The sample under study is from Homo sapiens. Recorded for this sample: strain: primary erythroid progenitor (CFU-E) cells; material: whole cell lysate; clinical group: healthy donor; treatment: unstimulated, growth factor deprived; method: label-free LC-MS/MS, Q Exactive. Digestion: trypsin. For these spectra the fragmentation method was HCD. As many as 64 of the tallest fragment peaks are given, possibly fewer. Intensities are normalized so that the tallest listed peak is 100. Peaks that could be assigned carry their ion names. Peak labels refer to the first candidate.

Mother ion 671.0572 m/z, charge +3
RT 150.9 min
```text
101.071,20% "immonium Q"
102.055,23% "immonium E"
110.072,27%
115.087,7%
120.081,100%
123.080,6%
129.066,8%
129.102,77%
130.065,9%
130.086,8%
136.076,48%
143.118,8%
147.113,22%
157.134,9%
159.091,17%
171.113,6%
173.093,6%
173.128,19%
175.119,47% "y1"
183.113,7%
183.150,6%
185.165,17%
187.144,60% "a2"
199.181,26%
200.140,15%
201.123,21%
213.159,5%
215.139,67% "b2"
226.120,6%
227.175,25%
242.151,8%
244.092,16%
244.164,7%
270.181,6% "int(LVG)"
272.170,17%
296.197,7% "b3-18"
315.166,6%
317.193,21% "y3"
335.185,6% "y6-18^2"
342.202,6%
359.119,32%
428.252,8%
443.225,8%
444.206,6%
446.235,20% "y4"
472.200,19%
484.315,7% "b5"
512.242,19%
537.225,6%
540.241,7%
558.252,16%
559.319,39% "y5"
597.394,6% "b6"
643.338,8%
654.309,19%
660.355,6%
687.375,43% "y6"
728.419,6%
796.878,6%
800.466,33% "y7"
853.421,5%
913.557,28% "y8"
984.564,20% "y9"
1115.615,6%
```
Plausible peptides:
  TLVGLLTSNQALLQLEAAR (confidence 99%)
Modifications: none | Calculated monoisotopic mass: 2010.1473 Da | Mass error: +1.2 ppm | Explained intensity: 38% | Bond coverage: 11 of 18 | From protein: Transmembrane and coiled-coil domain-containing protein 6 (TMCO6, Q96DC7) | Precursor neutral mass: 2010.150 Da | Order taken from the database: T1-L2, V3-L5, T7-Q10